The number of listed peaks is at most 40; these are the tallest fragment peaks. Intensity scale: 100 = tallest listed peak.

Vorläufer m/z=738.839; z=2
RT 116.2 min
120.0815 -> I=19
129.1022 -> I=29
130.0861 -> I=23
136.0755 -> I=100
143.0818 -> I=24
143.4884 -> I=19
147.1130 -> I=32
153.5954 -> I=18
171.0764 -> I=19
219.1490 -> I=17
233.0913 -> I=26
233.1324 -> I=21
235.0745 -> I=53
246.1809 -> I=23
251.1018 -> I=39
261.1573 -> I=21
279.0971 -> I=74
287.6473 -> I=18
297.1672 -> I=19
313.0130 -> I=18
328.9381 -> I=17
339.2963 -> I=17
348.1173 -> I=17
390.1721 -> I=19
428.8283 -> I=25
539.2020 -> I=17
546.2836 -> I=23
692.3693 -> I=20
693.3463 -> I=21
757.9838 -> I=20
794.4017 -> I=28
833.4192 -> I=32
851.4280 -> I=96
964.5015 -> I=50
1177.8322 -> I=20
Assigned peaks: y1 +K (147.11); y2 +V (246.18); y5 +NAD (546.28); y6 +F (693.35); y7 +T (794.40); y8 +G (851.43); y9 +L (964.50); b2 +YD (279.10); y1-H2O (129.10); y1-NH3 (130.09); y8-H2O (833.42); b3-H2O (348.12); a2 (251.10); int SM[+15.9949] (235.07); Imm-F (120.08); Imm-Y (136.08)
Peptide matches:
#1 YDSM[+15.9949]LGTFNADVK - 0.99
Mods: oxidation on M4
Molecular formula: C64H97N15O23S
Theoretical neutral mass: 1475.6602 Da
Backbone bonds with an ion: 8 of 12
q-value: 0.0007
Order not fixed by the main ion series: Y1-D2, S3-M4, N9-D11

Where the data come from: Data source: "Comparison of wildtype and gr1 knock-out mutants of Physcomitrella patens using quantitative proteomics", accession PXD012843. organism=Physcomitrium patens. The study asks how loss of the plastid/mitochondrial glutathione reductase GR1 affects the moss proteome and redox balance. Wild-type background (redox sensor line) and gr1 knockout protonema were metabolically labelled with 15N and mixed, under low light or after 1 h of high light, with one label swap per light condition. The sample: material: protonema; treatment: low light; mixed genotypes: wild type background (plastid roGFP2 sensor line) and gr1 knockout. Digestion was done with trypsin. The measurements used Q Exactive as the mass spectrometer and HCD for fragmentation.